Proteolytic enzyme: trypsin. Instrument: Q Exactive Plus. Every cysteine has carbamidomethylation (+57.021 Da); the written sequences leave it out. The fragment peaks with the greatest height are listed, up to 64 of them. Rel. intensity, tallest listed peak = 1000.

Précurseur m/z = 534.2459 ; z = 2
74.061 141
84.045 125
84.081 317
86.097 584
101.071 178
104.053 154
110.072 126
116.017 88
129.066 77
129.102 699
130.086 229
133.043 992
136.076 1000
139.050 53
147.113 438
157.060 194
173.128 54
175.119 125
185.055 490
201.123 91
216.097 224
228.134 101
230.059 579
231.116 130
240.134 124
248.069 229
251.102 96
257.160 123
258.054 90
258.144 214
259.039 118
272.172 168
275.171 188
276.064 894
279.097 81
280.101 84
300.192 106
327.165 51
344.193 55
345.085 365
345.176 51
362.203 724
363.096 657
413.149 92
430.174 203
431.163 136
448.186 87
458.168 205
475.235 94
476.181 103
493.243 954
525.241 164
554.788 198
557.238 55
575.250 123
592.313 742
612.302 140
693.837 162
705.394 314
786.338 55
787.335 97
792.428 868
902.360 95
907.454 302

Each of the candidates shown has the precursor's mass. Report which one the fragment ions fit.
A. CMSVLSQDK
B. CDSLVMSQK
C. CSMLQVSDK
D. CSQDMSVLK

It's B: CDSLVMSQK.

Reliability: very high, 99%
Assignments: 147.113 y1 | 275.171 y2 | 362.203 y3 | 493.243 y4 | 592.313 y5 | 705.394 y6 | 792.428 y7 | 907.454 y8 | 276.064 b2 | 363.096 b3 | 476.181 b4 | 575.250 b5 | 129.102 y1-H2O | 130.086 y1-NH3 | 257.160 y2-H2O | 258.144 y2-NH3 | 344.193 y3-H2O | 345.176 y3-NH3 | 475.235 y4-H2O | 258.054 b2-H2O | 345.085 b3-H2O | 458.168 b4-H2O | 557.238 b5-H2O | 133.043 a1 | 248.069 a2 | 448.186 a4 | 525.241 precursor-H2O²⁺ | 173.128 int SL-CO | 201.123 int SL | 216.097 int SQ | 231.116 int VM | 300.192 int SLV | 84.045 imm Q-NH3 | 84.081 imm K-NH3 | 86.097 imm L/I | 101.071 imm Q | 104.053 imm M